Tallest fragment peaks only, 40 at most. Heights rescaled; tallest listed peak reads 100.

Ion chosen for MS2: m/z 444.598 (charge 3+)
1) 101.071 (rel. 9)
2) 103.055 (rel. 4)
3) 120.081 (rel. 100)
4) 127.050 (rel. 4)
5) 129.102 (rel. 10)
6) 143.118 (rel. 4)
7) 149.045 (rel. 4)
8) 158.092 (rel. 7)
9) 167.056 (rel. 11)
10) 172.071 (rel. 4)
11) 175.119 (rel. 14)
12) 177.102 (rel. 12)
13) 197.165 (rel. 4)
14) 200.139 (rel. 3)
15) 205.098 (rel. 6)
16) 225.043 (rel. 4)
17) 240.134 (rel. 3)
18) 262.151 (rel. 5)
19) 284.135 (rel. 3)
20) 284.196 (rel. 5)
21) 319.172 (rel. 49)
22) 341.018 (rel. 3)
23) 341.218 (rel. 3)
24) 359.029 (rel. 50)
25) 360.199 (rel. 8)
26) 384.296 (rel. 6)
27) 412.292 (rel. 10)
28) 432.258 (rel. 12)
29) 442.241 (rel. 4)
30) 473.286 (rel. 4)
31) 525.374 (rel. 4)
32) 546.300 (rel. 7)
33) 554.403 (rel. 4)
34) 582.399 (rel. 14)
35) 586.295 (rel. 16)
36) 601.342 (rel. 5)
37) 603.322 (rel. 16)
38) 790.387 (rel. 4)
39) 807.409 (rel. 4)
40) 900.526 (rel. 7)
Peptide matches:
1) KLGIIGFGNIGSR	99%
Share of listed intensity explained: 69%
Cleavages seen: 9 of 12
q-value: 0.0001
Observed mass: 1330.772 Da
Order taken from the database: K1-I4
Identified fragments:
ion	m/z
F immonium	120.081
y1-NH3	158.092
int. GN	172.071
y1	175.119
int. GF-CO	177.102
int. GF	205.098
y2	262.151
int. LGI	284.196
y3	319.172
int. GIIG	341.218
a4	384.296
b4	412.292
y4	432.258
b5	525.374
y5	546.300
a6	554.403
b6	582.399
y6-NH3	586.295
y6	603.322
y8-NH3	790.387
y8	807.409
b9	900.526

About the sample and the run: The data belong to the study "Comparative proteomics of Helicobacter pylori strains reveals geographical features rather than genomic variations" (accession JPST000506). The sample: organism: Helicobacter pylori. The enzyme used for digestion was trypsin.